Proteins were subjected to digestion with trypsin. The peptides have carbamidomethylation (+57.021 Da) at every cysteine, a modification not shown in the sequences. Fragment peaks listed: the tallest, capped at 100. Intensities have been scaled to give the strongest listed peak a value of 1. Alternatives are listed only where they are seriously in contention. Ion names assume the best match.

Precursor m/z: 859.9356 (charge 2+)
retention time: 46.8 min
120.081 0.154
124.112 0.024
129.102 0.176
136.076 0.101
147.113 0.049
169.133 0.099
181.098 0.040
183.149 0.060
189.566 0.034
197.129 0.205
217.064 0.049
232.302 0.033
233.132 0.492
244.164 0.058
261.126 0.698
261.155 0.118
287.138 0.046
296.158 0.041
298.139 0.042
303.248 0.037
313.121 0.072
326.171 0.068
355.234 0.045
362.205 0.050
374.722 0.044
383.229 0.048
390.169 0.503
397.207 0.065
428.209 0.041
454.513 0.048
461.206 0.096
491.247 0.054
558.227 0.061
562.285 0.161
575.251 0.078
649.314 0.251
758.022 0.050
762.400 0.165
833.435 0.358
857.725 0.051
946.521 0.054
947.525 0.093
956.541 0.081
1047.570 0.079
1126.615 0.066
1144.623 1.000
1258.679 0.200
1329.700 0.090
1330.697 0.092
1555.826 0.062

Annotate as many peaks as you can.
  147.11 y1 +K
  261.16 y3 +GG
  362.21 y4 +T
  491.25 y5 +E
  562.29 y6 +A
  649.31 y7 +S
  762.40 y8 +L
  833.44 y9 +A
  946.52 y10 +L
  1047.57 y11 +T
  1144.62 y12 +P
  1258.68 y13 +N
  1329.70 y14 +A
  261.13 b2 +M[Oxidation]L
  390.17 b3 +E
  461.21 b4 +A
  575.25 b5 +N
  129.10 y1-H2O
  1126.62 y12-H2O
  197.13 b2-CH4SO
  326.17 b3-CH4SO
  397.21 b4-CH4SO
  558.23 b5-NH3
  233.13 a2
  383.23 internal PTLA
  1330.70 y14 13C

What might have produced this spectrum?
M[Oxidation]LEANPTLALSAETGGK, probability 99%

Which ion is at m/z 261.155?
m/z 261.155 is identified as y3, representing the last 3 residues (GGK), charge 1+.